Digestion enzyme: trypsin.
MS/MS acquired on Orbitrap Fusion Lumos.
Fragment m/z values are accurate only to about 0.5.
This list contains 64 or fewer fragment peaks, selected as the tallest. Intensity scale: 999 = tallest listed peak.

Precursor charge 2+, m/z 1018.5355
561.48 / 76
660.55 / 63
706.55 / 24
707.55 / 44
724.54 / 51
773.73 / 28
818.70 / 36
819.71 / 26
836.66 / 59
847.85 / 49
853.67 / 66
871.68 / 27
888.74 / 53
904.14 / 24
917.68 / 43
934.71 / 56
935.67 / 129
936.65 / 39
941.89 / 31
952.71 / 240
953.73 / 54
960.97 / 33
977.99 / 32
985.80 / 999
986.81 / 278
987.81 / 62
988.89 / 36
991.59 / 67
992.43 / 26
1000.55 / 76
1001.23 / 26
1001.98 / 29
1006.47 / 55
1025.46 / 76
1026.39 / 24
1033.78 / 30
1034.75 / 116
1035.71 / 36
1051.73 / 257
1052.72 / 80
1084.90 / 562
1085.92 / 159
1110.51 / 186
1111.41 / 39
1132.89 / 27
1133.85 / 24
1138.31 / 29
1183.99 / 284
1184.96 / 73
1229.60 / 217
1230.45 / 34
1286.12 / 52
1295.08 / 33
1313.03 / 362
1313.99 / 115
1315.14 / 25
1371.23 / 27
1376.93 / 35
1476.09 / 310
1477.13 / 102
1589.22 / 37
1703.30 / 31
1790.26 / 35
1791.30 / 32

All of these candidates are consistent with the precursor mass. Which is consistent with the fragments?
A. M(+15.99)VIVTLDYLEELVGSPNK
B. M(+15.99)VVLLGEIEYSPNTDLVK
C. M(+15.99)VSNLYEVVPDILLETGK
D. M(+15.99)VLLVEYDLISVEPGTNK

Answer: C (M(+15.99)VSNLYEVVPDILLETGK). The matched b and y ions number 3 for A, 4 for B, 17 for C and 1 for D.

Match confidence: almost certain, 99%
Peak assignments: b5+ = 561.48, y6+ = 660.55, b6-H2O+ = 706.55, b6-NH3+ = 707.55, b6+ = 724.54, y7+ = 773.73, b7-NH3+ = 836.66, b7+ = 853.67, y8-NH3+ = 871.68, y8+ = 888.74, b8-H2O+ = 934.71, b8-NH3+ = 935.67, b8-NH3+ iso1 = 936.65, b8+ = 952.71, b8+ iso1 = 953.73, y9+ = 985.80, y9+ iso1 = 986.81, b9-H2O+ = 1033.78, b9-NH3+ = 1034.75, b9-NH3+ iso1 = 1035.71, b9+ = 1051.73, b9+ iso1 = 1052.72, y10+ = 1084.90, y10+ iso1 = 1085.92, y11+ = 1183.99, y11+ iso1 = 1184.96, y12+ = 1313.03, y12+ iso1 = 1313.99, b12+ = 1376.93, y13+ = 1476.09, y13+ iso1 = 1477.13, y14+ = 1589.22, y15+ = 1703.30, y16+ = 1790.26, y16+ iso1 = 1791.30